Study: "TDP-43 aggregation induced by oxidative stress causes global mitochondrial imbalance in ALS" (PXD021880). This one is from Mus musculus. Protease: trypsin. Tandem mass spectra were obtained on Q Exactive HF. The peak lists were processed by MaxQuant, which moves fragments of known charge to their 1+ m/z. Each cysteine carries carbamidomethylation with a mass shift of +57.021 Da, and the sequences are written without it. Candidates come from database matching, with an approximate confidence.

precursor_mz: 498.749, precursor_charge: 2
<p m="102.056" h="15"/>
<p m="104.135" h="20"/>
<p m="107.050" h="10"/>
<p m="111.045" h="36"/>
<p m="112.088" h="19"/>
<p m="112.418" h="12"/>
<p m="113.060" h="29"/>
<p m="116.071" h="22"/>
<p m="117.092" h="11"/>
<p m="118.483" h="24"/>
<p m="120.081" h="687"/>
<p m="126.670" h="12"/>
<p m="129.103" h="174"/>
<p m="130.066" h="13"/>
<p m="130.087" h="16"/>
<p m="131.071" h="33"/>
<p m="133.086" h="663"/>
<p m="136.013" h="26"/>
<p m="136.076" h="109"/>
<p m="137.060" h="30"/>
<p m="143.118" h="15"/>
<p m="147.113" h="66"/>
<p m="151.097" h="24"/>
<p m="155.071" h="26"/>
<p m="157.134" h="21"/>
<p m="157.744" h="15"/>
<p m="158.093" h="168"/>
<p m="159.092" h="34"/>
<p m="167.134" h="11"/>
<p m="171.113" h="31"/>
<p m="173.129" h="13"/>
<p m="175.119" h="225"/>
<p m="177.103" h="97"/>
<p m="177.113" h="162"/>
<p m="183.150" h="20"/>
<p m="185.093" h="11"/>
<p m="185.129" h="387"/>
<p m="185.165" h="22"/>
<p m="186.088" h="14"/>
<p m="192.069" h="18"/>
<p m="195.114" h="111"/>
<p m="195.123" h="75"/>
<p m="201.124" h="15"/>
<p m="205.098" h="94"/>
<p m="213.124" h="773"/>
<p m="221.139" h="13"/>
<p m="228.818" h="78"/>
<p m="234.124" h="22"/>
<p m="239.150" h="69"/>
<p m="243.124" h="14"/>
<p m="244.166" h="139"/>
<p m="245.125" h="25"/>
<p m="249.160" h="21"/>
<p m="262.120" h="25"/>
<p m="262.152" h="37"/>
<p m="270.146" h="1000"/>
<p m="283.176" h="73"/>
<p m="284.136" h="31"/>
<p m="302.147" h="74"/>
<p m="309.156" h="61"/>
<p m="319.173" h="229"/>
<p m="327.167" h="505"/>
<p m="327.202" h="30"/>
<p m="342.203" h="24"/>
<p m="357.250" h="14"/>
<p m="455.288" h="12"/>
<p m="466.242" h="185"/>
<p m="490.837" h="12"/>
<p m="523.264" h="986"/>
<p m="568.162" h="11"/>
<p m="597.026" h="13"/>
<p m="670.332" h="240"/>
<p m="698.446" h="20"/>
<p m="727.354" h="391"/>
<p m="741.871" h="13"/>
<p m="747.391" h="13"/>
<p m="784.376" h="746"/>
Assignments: 175.119: y1, 262.152: y2, 319.173: y3, 466.242: y4, 523.264: y5, 670.332: y6, 727.354: y7, 784.376: y8, 213.124: b2, 270.146: b3, 327.167: b4, 158.093: y1-NH3, 245.125: y2-NH3, 302.147: y3-NH3, 195.114: b2-H2O, 309.156: b4-H2O, 185.129: a2, 143.118: internal-LG-CO, 171.113: internal-LG, 177.103: internal-GF-CO, 205.098: internal-GF, 262.120: internal-GGF, 112.088: immonium R-NH3, 120.081: immonium F
Proposed peptides:
- [+27.9949]-ALGGFGFGSR (85%)
Modifications: formylation on the N-terminus | Elemental formula: C45H65N13O13 | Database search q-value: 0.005 | Measured neutral mass: 995.483 Da | Residues the ladder does not order: A1-L2